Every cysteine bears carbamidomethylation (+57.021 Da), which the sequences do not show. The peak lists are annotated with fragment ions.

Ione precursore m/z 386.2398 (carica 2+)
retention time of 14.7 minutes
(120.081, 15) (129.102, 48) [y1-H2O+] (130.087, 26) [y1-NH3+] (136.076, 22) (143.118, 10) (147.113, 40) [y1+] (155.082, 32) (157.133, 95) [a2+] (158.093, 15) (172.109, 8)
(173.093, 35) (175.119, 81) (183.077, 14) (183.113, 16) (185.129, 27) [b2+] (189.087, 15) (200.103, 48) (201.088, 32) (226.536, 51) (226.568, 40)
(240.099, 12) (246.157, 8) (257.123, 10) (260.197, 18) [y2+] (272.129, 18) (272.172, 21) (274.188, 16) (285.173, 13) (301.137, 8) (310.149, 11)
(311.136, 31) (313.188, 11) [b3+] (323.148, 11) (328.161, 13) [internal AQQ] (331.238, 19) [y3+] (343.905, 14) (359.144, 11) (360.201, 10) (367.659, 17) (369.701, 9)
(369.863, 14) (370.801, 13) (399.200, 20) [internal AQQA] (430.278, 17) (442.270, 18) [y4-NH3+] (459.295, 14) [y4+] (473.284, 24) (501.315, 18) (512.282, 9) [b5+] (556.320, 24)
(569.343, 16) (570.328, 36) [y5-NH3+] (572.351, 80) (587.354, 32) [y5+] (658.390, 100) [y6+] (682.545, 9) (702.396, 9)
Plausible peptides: {"LAQQALK": "99%"}
Chemical formula: C34H62N10O10
Share of listed intensity explained: 37%
Backbone bonds with an ion: 6 of 6
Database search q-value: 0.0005

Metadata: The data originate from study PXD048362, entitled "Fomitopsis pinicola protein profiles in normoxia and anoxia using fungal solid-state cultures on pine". Sample: Fomitopsis pinicola. The digesting enzyme was trypsin. Spectra were acquired on Orbitrap Exploris 480.